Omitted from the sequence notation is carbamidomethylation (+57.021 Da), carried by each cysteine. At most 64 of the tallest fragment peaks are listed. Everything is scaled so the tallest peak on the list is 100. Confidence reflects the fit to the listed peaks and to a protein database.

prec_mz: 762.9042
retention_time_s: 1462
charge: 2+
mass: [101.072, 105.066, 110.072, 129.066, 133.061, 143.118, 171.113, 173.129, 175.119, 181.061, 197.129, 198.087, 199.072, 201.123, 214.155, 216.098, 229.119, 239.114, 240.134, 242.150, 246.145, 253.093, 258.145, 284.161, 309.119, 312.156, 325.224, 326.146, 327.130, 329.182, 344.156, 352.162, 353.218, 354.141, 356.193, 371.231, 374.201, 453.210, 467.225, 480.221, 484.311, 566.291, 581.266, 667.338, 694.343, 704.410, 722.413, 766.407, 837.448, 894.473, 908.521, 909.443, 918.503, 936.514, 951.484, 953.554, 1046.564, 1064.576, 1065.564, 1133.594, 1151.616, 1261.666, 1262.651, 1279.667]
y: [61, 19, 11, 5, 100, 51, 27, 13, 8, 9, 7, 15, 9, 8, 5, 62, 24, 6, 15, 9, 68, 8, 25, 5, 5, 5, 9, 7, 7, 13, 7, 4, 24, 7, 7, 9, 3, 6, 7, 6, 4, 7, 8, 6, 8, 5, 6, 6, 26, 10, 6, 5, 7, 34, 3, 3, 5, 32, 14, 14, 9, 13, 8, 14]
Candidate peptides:
1) GLSILTHDVQSQLN	99%
Modifications: none; Elemental formula: C65H109N19O23; Precursor mass error: -0.3 ppm; Matched intensity: 82%; Bond coverage: 10 of 13; Protein: Talin rod domain-containing protein 1 (TLNRD1, Q9H1K6); Protein positions: 88-101; Species: Homo sapiens; Measured neutral mass: 1523.794 Da; Termini: one end was not made by the enzyme; Order not fixed by the main ion series: G1-L2, T6-D8
Peak labels: [(133.061, "y1"), (246.145, "y2"), (216.098, "int QS"), (101.072, "immonium Q"), (143.118, "a2"), (936.514, "b9"), (1064.576, "b10"), (171.113, "b2"), (837.448, "b8"), (258.145, "b3"), (229.119, "y2-NH3"), (353.218, "b4-H2O"), (198.087, "int QS-H2O"), (240.134, "b3-H2O"), (1279.667, "b12"), (1133.594, "b11-H2O"), (1261.666, "b12-H2O"), (329.182, "int SQL"), (173.129, "int LS-CO"), (110.072, "immonium H"), (371.231, "b4"), (1151.616, "b11"), (242.150, "int QL"), (201.123, "int LS"), (253.093, "int HD"), (354.141, "int THD"), (467.225, "int LTHD"), (344.156, "int QSQ"), (918.503, "b9-H2O"), (326.146, "int QSQ-H2O"), (356.193, "y3-H2O"), (239.114, "int TH"), (480.221, "int HDVQ"), (908.521, "a9"), (453.210, "int THDV"), (214.155, "int QL-CO"), (704.410, "b7-H2O"), (1046.564, "b10-H2O"), (352.162, "int HDV"), (484.311, "b5"), (374.201, "y3")]

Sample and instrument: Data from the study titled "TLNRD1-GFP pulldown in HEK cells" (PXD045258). The sample was sourced from Homo sapiens. The proteins underwent trypsin digestion. Acquisition details: instrument Orbitrap Fusion Lumos, fragmentation HCD.